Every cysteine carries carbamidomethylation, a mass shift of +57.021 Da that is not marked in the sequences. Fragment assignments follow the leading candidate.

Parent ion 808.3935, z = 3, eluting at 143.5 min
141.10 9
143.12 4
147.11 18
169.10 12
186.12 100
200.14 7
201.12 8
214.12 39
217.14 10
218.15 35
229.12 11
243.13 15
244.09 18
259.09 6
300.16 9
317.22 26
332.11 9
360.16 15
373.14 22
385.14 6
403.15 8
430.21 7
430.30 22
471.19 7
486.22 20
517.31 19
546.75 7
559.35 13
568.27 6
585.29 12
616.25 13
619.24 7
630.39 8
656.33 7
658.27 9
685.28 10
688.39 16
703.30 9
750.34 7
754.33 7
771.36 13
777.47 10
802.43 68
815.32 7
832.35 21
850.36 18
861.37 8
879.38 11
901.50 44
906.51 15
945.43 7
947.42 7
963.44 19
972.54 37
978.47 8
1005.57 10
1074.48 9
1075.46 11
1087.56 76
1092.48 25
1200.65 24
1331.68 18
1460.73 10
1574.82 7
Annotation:
y1 +K	147.11
y2 +A	218.15
y3 +V	317.22
y4 +L	430.30
y5 +E	559.35
y6 +E	688.39
y7 +N	802.43
y8 +V	901.50
y9 +A	972.54
y10 +D	1087.56
y11 +L	1200.65
y12 +M	1331.68
y13 +E	1460.73
b2 +NV	214.12
b6	616.25
b7 +S	703.30
b8 +F	850.36
b9 +L	963.44
b10 +E	1092.48
y2-H2O	200.14
y2-NH3	201.12
b7-H2O	685.28
b8-H2O	832.35
b9-H2O	945.43
b10-H2O	1074.48
b10-NH3	1075.46
a2	186.12
int. LD	229.12
int. LE	243.13
int. NE	244.09
int. EE	259.09
int. LDA	300.16
int. SED	332.11
int. MLD	360.16
int. NEE	373.14
int. NEEL	486.22
ID: NVSEDASFLEMLDAVNEELVAK
Certainty: confident
Other possibilities: none in contention
Formula: C104H167N25O39S; Error: +0.5 ppm; Share of listed intensity explained: 77%; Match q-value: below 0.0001; Taxon: Bdellovibrio bacteriovorus

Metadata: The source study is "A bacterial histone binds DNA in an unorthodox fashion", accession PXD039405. Digestion was done with trypsin. Fragmentation was carried out by HCD.